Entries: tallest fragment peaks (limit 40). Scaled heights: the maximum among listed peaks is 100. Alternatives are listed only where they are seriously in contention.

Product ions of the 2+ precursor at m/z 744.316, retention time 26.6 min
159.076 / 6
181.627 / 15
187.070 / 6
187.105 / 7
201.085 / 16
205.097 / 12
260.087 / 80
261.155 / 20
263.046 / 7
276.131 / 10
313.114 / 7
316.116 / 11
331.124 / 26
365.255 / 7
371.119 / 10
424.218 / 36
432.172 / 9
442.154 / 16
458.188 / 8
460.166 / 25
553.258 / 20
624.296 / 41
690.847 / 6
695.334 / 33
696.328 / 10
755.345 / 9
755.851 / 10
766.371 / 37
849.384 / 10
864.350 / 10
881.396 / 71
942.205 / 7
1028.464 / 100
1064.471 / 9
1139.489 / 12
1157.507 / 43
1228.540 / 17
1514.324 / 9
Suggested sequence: SGDAEFDAAAEYNK
Chance of being right: 99%
Could also be: none found
Modified residues: none; Molecular formula: C63H90N16O26; Backbone bonds with an ion: 10 of 13; Protein match: Monothiol glutaredoxin-7 (GRX7, P38068); Species: Saccharomyces cerevisiae; Neutral mass: 1486.617 Da; Peptide ends: one end was not made by the enzyme; Stretches of unproven order: S1-D3, N13-K14
Peak assignments: 159.076 -> int. DA-CO | 187.070 -> int. DA | 201.085 -> int. AE | 260.087 -> b3 | 261.155 -> y2 | 313.114 -> b4-H2O | 316.116 -> int. DAE | 331.124 -> b4 | 424.218 -> y3 | 432.172 -> a5 | 442.154 -> b5-H2O | 460.166 -> b5 | 553.258 -> y4 | 624.296 -> y5 | 695.334 -> y6 | 766.371 -> y7 | 881.396 -> y8 | 1028.464 -> y9 | 1139.489 -> y10-H2O | 1157.507 -> y10 | 1228.540 -> y11

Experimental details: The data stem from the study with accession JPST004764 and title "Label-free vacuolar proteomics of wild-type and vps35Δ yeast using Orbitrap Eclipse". Organism of origin: Saccharomyces cerevisiae. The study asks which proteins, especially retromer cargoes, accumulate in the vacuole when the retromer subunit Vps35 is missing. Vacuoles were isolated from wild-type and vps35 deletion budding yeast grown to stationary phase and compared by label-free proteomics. Sample conditions: strain: BY4741; material: isolated vacuoles; genotype: vps35 deletion; time: stationary phase. Proteolytic enzyme: trypsin. Recorded with HCD fragmentation (instrument: Orbitrap Eclipse).